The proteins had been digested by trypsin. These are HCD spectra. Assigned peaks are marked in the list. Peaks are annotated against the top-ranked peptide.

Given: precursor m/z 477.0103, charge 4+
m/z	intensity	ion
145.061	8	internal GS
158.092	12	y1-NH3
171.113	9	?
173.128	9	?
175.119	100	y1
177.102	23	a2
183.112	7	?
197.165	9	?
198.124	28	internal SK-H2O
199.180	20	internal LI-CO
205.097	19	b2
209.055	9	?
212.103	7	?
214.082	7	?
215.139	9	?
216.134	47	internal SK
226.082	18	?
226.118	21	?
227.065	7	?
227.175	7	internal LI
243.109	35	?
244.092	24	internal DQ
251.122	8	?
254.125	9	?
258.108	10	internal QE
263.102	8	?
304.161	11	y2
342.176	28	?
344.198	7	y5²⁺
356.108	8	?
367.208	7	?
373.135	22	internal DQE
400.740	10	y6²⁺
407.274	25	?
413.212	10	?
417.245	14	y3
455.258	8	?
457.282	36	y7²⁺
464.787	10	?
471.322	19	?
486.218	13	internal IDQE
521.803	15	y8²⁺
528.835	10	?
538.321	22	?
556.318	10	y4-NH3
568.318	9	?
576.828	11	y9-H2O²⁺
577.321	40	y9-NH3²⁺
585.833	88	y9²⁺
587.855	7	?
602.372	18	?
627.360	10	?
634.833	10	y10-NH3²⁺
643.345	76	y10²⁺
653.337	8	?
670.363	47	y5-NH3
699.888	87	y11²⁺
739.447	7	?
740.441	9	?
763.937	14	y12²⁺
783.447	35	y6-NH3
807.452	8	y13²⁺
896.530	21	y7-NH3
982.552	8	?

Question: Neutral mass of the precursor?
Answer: Evaluating 4 × (m/z − 1.00728) gives 1904.012 Da.

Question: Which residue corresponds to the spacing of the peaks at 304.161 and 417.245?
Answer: Difference 113.084, in line with leucine or isoleucine (L/I) (residue mass 113.084).

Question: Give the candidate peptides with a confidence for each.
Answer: FGSSKIDQELINRIER
Certainty: 99%